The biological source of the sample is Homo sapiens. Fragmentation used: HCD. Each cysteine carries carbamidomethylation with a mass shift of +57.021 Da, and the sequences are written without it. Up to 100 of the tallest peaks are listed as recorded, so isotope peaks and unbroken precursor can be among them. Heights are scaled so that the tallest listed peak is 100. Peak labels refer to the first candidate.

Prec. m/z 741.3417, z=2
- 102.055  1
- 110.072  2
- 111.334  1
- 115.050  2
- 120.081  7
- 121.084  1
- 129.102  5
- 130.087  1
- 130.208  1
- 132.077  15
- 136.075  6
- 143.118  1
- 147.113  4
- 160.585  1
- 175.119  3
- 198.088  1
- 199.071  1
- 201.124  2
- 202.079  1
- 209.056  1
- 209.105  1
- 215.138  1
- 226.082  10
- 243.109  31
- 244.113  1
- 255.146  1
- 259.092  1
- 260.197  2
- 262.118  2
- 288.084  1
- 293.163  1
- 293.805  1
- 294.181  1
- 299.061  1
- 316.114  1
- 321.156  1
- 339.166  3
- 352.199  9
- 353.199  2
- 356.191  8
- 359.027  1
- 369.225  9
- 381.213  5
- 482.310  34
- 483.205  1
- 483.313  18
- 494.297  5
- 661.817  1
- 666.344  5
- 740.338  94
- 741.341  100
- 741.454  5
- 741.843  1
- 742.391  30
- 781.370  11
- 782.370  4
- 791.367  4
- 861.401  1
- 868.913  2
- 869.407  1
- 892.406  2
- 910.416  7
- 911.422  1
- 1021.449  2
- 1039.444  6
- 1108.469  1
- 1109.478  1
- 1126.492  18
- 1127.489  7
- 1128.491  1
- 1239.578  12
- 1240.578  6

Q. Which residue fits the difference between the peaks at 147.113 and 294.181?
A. The spacing comes out at 147.068. That corresponds to phenylalanine (F), residue mass 147.068.

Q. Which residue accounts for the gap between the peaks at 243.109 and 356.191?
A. Delta = 113.082; match: leucine or isoleucine (L/I) (residue mass 113.084).

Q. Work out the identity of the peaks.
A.
- y1, 147.113
- y2, 294.181
- y3, 381.213
- y4, 494.297
- y6, 666.344
- y7, 781.370
- y8, 910.416
- y10, 1126.492
- y11, 1239.578
- b2, 243.109
- b3, 356.191
- y1-H2O, 129.102
- y1-NH3, 130.087
- y8-H2O, 892.406
- y9-H2O, 1021.449
- y10-H2O, 1108.469
- b2-NH3, 226.082
- b3-NH3, 339.166
- precursor^2, 741.341
- internal-LS, 201.124
- internal-EE, 259.092
- internal-N(deam)GD, 288.084
- immonium E, 102.055
- immonium F, 120.081
- immonium F M+1, 121.084
- b2 M+1, 244.113
- precursor^2 M+1, 741.843
- y7 M+1, 782.370
- y8 M+1, 911.422
- y10-H2O M+1, 1109.478
- y10 M+1, 1127.489
- y10 M+2, 1128.491
- y11 M+1, 1240.578

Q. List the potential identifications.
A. NQLSEEN(deam)GDLSFK
Estimated probability: 99%
Other possibilities: nothing close

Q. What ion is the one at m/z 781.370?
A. Ion: y7. m/z: 781.370. Corresponds to the last 7 residues (NGDLSFK), charge 1+.

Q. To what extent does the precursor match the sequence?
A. Theoretical m/z = 741.3414, thus error = +0.5 ppm.